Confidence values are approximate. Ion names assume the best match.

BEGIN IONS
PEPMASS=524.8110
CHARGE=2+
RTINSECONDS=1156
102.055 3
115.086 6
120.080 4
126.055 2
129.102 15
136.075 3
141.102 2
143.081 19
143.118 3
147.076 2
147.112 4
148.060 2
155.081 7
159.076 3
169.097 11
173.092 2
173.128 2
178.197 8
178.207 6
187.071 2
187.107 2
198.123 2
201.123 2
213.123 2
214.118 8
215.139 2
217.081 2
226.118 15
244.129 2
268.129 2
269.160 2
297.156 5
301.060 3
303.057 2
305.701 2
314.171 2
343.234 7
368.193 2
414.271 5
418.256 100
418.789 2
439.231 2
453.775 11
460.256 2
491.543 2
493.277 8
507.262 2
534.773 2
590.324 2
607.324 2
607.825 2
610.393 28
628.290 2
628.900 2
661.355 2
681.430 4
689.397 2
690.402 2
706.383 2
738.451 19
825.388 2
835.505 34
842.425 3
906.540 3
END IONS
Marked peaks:
m/z 147.112: y(1)
m/z 343.234: y(3)
m/z 414.271: y(4)
m/z 610.393: y(6)
m/z 305.701: y(6) 2+
m/z 681.430: y(7)
m/z 738.451: y(8)
m/z 835.505: y(9)
m/z 418.256: y(9) 2+
m/z 906.540: y(10)
m/z 453.775: y(10) 2+
m/z 143.081: b(2)
m/z 214.118: b(3)
m/z 368.193: b(5)
m/z 439.231: b(6)
m/z 706.383: b(9)
m/z 129.102: y(1)-H2O
m/z 115.086: a(2)
m/z 141.102: AP-CO internal
m/z 155.081: PG internal
m/z 169.097: AP internal
m/z 226.118: APG internal
m/z 297.156: AAPG internal
m/z 493.277: PGAPVA internal
Ranked matches:
1. AAAPGAPVAPVK (prob. 0.99)
Modifications: none | Monoisotopic mass: 1047.6077 Da | Matched intensity: 77% | Bond coverage: 8 of 11 | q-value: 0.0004 | Species: Physcomitrium patens | Neutral mass: 1047.607 Da

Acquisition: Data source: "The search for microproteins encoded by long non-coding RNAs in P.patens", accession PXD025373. The sample was obtained from Physcomitrium patens. The sample: material: gametophore; extract: endogenous peptides. A protease was not used on the sample before the peptides were measured. Instrument: Q Exactive HF; fragmentation: HCD.